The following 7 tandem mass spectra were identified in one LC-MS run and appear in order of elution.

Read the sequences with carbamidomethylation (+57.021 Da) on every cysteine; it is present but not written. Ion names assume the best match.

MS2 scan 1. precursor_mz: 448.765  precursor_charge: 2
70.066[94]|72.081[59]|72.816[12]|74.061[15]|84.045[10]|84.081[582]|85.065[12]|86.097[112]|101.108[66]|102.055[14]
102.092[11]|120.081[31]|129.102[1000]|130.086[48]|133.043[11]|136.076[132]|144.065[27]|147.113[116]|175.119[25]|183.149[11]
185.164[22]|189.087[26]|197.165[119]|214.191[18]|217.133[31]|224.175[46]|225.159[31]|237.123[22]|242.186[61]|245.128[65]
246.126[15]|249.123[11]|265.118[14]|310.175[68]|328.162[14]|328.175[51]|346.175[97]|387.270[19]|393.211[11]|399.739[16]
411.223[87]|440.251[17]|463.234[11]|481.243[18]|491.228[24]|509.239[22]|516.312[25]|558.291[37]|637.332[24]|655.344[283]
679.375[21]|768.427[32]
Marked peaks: 129.102 -> y1-H2O+; 84.081 -> K-NH3 immonium; 655.344 -> y5+; 136.076 -> Y immonium; 147.113 -> y1+; 86.097 -> L/I immonium; 346.175 -> int(PFT); 70.066 -> P immonium; 411.223 -> y3+; 310.175 -> y2+; 101.108 -> a1+; 242.186 -> b2+; 328.175 -> y5++; 130.086 -> y1-NH3+; 224.175 -> b2-H2O+; 558.291 -> y4+; 768.427 -> y6+; 120.081 -> F immonium; 225.159 -> b2-NH3+; 637.332 -> y5-H2O+; 509.239 -> int(PFTY); 214.191 -> a2+; 440.251 -> prec-NH3++; 74.061 -> T immonium; 328.162 -> int(PFT-H2O); 393.211 -> y3-H2O+
Candidate: KLPFTYK
Match probability: 99%
Matched intensity: 83% | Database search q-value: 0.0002

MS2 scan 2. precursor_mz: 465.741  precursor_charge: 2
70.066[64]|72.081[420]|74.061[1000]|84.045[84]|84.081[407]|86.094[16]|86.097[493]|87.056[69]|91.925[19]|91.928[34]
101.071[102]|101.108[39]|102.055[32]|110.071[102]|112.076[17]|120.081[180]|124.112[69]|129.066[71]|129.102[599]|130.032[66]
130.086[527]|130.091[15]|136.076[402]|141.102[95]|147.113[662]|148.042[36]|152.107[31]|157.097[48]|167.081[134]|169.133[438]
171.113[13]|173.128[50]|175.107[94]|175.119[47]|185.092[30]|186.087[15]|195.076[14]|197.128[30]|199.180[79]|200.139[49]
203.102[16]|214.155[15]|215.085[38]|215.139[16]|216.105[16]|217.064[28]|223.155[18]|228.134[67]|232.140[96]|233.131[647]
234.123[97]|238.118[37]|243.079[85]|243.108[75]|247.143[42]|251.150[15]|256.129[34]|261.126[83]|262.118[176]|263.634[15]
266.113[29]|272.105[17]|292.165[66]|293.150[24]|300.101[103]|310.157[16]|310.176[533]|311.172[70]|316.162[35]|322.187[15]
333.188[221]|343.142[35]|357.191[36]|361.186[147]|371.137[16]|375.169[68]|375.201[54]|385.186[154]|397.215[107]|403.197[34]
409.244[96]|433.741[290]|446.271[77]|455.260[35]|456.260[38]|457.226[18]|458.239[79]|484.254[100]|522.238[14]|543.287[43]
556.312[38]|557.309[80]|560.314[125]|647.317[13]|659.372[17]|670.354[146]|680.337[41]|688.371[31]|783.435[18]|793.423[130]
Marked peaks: 147.113 -> y1+; 233.131 -> a2+; 129.102 -> y1-H2O+; 310.176 -> y2+; 130.086 -> y1-NH3+; 86.097 -> L/I immonium; 72.081 -> V immonium; 84.081 -> K-NH3 immonium; 136.076 -> Y immonium; 433.741 -> prec-CH4SO++; 120.081 -> F immonium; 361.186 -> int(NFV); 670.354 -> y5+; 409.244 -> y3+; 261.126 -> b2+; 557.309 -> b5-CH4SO+; 458.239 -> b4-CH4SO+; 311.172 -> b3-CH4SO+; 87.056 -> N immonium; 375.169 -> b3+; 292.165 -> y2-H2O+; 375.201 -> int(INF); 101.108 -> K immonium; 556.312 -> y4+; 197.128 -> b2-CH4SO+; 293.150 -> y2-NH3+; 783.435 -> y6+; 457.226 -> prec-NH3++; 522.238 -> b4+
Candidate: M(+15.99)INFVYK
Match probability: 99%
Matched intensity: 55% | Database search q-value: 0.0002

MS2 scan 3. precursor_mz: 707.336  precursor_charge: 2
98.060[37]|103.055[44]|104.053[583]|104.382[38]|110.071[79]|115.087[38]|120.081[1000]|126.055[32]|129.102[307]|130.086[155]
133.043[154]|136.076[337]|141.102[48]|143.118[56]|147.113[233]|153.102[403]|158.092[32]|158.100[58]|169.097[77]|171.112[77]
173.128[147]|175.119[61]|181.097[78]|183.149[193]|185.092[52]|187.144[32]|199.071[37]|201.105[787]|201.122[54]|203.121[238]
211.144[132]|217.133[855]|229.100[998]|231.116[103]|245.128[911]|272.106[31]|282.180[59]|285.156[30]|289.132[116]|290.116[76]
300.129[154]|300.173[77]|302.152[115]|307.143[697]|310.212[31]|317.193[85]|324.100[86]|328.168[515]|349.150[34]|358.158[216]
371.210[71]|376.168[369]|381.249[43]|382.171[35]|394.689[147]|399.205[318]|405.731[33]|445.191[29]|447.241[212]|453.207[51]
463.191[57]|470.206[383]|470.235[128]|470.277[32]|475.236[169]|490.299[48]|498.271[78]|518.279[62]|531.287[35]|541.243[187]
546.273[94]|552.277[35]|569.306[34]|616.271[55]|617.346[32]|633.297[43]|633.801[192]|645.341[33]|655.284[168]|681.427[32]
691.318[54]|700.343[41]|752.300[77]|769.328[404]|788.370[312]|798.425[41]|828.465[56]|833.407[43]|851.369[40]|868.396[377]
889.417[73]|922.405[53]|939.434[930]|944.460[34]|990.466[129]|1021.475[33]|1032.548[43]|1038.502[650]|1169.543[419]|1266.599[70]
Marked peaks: 120.081 -> F immonium; 229.100 -> int(PM); 939.434 -> y8+; 245.128 -> b2+; 217.133 -> a2+; 201.105 -> int(PM-CO); 307.143 -> y2+; 1038.502 -> y9+; 104.053 -> M immonium; 328.168 -> int(PMV); 1169.543 -> y10+; 769.328 -> y6+; 470.206 -> y3+; 868.396 -> y7+; 376.168 -> b3+; 136.076 -> Y immonium; 399.205 -> int(PMVA); 129.102 -> y1-H2O+; 203.121 -> int(MV-CO); 147.113 -> y1+; 358.158 -> b3-H2O+; 447.241 -> a4+; 633.801 -> y11++; 541.243 -> y4+; 475.236 -> b4+; 655.284 -> y5+; 130.086 -> y1-NH3+; 133.043 -> C(cam) immonium; 300.129 -> int(NNA); 289.132 -> y2-H2O+; 302.152 -> int(MVA); 231.116 -> int(MV); 546.273 -> b5+; 324.100 -> int(YC); 498.271 -> int(PMVAV); 171.112 -> int(VA); 752.300 -> y6-NH3+; 290.116 -> y2-NH3+; 1266.599 -> y11+; 518.279 -> a5+; 463.191 -> int(NNAY); 143.118 -> int(VA-CO); 922.405 -> y8-NH3+; 851.369 -> y7-NH3+; 944.460 -> b9+; 349.150 -> int(NAY); 1021.475 -> y9-NH3+; 645.341 -> b6+; 617.346 -> a6+; 285.156 -> int(AVN)
Candidate: FPMVAVNNAYCK
Match probability: 99%
Matched intensity: 80% | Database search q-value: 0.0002

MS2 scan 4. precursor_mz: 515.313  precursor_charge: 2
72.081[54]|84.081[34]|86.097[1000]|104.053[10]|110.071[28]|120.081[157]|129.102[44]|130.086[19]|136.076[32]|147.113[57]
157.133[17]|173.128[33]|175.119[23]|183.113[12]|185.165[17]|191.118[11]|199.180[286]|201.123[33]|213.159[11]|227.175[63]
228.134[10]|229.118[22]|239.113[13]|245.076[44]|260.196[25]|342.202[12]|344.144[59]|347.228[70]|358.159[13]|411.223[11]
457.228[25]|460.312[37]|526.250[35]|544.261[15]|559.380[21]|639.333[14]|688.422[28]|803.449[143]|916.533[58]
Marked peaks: 86.097 -> L/I immonium; 199.180 -> a2+; 803.449 -> y7+; 347.228 -> y3+; 227.175 -> b2+; 344.144 -> int(DEV); 916.533 -> y8+; 147.113 -> y1+; 72.081 -> V immonium; 245.076 -> int(DE); 129.102 -> y1-H2O+; 460.312 -> y4+; 84.081 -> K-NH3 immonium; 201.123 -> int(LS); 173.128 -> int(LS-CO); 688.422 -> y6+; 260.196 -> y2+; 457.228 -> int(LDEV); 229.118 -> int(LD); 559.380 -> y5+; 130.086 -> y1-NH3+; 185.165 -> int(VL-CO); 358.159 -> int(LDE); 342.202 -> b3+; 183.113 -> int(LS-H2O); 213.159 -> int(VL)
Candidate: ILDEVLSIK
Match probability: 99%
Matched intensity: 86% | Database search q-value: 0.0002

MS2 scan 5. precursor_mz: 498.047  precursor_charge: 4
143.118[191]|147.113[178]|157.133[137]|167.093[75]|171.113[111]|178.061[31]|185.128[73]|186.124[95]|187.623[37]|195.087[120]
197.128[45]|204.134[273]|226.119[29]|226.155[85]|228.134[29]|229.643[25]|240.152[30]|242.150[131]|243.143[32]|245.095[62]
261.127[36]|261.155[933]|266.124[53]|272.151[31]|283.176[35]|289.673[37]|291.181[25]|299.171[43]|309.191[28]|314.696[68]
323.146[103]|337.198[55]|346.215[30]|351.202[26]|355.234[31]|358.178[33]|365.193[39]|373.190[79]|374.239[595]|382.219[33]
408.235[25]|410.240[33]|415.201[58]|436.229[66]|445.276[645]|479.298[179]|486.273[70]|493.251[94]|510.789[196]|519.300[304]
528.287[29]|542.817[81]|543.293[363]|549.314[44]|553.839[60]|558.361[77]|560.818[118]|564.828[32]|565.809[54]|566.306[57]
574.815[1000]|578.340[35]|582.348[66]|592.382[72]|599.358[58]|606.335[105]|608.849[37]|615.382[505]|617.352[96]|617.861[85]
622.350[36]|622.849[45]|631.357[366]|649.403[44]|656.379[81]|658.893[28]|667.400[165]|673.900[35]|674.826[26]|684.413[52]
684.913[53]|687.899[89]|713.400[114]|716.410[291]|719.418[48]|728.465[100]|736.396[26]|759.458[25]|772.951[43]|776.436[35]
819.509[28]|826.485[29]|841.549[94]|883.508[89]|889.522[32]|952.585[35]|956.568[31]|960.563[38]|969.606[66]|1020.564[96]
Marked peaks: 574.815 -> b11++; 261.155 -> y3+; 445.276 -> y5+; 374.239 -> y4+; 615.382 -> y7+; 631.357 -> b12++; 543.293 -> b5+; 716.410 -> b14++; 204.134 -> y2+; 510.789 -> b10++; 143.118 -> int(LG-CO); 479.298 -> b5-CH4SO+; 147.113 -> y1+; 667.400 -> y14++; 157.133 -> int(LA-CO); 242.150 -> int(QL); 195.087 -> int(GH); 713.400 -> b7+; 171.113 -> int(LG); 323.146 -> int(GHQ); 728.465 -> y8+; 1020.564 -> b10+; 186.124 -> y2-H2O+; 841.549 -> y9+; 883.508 -> b9+; 687.899 -> b13++; 226.155 -> b2+; 656.379 -> b6+; 373.190 -> b3+; 558.361 -> y6+; 167.093 -> int(GH-CO); 185.128 -> int(LA); 592.382 -> b6-CH4SO+; 486.273 -> b4+; 582.348 -> y12++; 436.229 -> int(LGHQ); 969.606 -> y10+; 245.095 -> int(PM(+15.99)); 553.839 -> y11++; 415.201 -> int(PM(+15.99)LG); 566.306 -> b11-NH3++; 565.809 -> b11-H2O++; 266.124 -> int(HQ); 622.849 -> b12-NH3++; 649.403 -> b7-CH4SO+; 299.171 -> int(ALGG); 772.951 -> b15++; 365.193 -> int(GLGH); 187.623 -> y4++; 261.127 -> int(M(+15.99)L); 622.350 -> b12-H2O++; 952.585 -> y10-NH3+; 358.178 -> int(PM(+15.99)L); 243.143 -> y3-H2O+; 956.568 -> b10-CH4SO+; 272.151 -> b5++; 355.234 -> int(QLL); 228.134 -> int(GIG); 826.485 -> b8+; 528.287 -> int(PM(+15.99)LGI); 658.893 -> y14-NH3++; 819.509 -> b9-CH4SO+; 309.191 -> b3-CH4SO+
Candidate: KPM(+15.99)LGIGLGHQLLGLALGGK
Match probability: 99%
Matched intensity: 82% | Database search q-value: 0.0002

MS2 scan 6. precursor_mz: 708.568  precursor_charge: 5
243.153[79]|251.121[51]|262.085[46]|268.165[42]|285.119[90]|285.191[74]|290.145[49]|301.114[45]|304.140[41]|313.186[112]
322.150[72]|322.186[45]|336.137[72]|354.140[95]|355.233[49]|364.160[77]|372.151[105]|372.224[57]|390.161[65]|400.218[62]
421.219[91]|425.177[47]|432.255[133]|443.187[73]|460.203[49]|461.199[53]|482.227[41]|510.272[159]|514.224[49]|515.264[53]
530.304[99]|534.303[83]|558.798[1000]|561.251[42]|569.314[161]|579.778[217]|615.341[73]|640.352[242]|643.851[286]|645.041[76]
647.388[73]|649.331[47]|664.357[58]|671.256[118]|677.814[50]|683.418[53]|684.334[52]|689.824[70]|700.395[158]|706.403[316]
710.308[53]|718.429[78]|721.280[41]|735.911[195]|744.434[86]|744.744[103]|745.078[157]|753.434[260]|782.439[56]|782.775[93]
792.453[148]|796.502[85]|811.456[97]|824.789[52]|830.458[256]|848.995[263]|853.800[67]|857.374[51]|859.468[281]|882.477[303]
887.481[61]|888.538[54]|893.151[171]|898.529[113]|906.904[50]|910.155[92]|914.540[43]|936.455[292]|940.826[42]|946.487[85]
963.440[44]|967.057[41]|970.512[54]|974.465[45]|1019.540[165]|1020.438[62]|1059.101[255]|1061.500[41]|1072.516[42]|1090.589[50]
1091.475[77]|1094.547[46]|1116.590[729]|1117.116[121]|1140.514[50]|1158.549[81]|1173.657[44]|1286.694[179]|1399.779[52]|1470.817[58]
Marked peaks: 558.798 -> y10++; 1116.590 -> y10+; 706.403 -> y20+++; 882.477 -> y8+; 643.851 -> y12++; 859.468 -> y25+++; 848.995 -> y16++; 753.434 -> y7+; 830.458 -> y24+++; 1059.101 -> y20++; 640.352 -> y6+; 735.911 -> y14++; 1286.694 -> y12+; 893.151 -> y26+++; 1019.540 -> y9+; 569.314 -> y5+; 510.272 -> y9++; 700.395 -> y13++; 745.078 -> y21+++ isotope; 792.453 -> y15++; 432.255 -> y4+; 898.529 -> y17++; 313.186 -> b4+; 744.744 -> y21+++; 811.456 -> y23+++; 782.775 -> y22+++ isotope; 421.219 -> int(PSHV); 946.487 -> y27+++; 534.303 -> int(PSHVL); 364.160 -> int(PHE); 645.041 -> y18+++; 285.191 -> a4+; 647.388 -> int(PSHVLL); 615.341 -> y11++; 322.150 -> int(PSH); 400.218 -> b5+; 1470.817 -> y14+; 372.224 -> a5+; 782.439 -> y22+++; 1399.779 -> y13+; 684.334 -> b9-H2O+; 355.233 -> int(LAIG); 262.085 -> int(CT); 322.186 -> int(IAH); 268.165 -> int(GLP); 304.140 -> int(PSH-H2O); 967.057 -> y18++
Candidate: GIAASSGSACTSGSLDPSHVLLAIGLPHEIAHGSLR
Match probability: 99%
Matched intensity: 68% | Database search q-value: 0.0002

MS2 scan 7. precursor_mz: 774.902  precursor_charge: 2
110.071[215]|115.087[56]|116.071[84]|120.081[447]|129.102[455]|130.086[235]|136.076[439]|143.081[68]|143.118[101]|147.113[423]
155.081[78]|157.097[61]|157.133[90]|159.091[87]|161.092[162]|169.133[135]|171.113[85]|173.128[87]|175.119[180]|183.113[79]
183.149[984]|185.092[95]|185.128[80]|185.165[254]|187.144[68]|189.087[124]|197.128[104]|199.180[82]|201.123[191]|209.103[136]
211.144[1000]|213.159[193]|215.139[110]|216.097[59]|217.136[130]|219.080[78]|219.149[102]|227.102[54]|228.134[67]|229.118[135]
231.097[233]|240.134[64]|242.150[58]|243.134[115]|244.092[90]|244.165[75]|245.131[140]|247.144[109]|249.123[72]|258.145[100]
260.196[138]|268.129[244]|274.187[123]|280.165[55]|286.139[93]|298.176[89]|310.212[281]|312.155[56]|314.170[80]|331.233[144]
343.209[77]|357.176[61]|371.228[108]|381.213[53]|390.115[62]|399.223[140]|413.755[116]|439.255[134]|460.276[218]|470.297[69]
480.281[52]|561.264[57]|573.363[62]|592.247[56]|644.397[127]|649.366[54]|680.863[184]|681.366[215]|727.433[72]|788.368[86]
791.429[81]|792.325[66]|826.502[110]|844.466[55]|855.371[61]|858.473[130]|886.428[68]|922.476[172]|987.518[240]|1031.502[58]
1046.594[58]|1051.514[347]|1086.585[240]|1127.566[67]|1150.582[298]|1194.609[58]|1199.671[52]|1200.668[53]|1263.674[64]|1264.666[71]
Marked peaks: 129.102 -> y1-H2O+; 147.113 -> y1+; 1051.514 -> y9+; 1150.582 -> y10+; 310.212 -> int(PLV); 268.129 -> b3-H2O+; 1086.585 -> y10-CH4SO+; 987.518 -> y9-CH4SO+; 130.086 -> y1-NH3+; 460.276 -> y4+; 681.366 -> y12++ isotope; 680.863 -> y12++; 922.476 -> y8+; 161.092 -> a2+; 331.233 -> y3+; 399.223 -> b4+; 260.196 -> y2+; 439.255 -> int(PLVE); 858.473 -> y8-CH4SO+; 644.397 -> y6+; 189.087 -> b2+; 371.228 -> a4+; 258.145 -> a3+; 286.139 -> b3+; 298.176 -> int(SPL); 791.429 -> y7+; 314.170 -> int(AIE); 727.433 -> y7-CH4SO+; 1263.674 -> y11+; 573.363 -> y5+; 280.165 -> int(SPL-H2O); 381.213 -> b4-H2O+; 1200.668 -> y11-CH4SO+ isotope; 480.281 -> b5-H2O+; 1199.671 -> y11-CH4SO+
Candidate: TSPLVEMM(+15.99)AIEAIK
Match probability: 90%
Close rivals: TSPLVEM(+15.99)MAIEAIK, 5%
Matched intensity: 40% | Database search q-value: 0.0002

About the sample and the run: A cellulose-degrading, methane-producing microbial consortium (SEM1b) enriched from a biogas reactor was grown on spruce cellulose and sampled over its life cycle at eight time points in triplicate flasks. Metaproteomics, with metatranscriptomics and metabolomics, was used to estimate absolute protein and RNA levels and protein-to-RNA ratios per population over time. Recorded for this sample: organism: SEM1b microbial consortium (Ruminiclostridium thermocellum, Coprothermobacter proteolyticus, Methanothermobacter thermautotrophicus and others); material: cells from culture; medium: spruce cellulose medium; time: 18 h. Enzymatic digestion was performed using trypsin. Mass spectrometer: Q Exactive. Fragmentation method: HCD.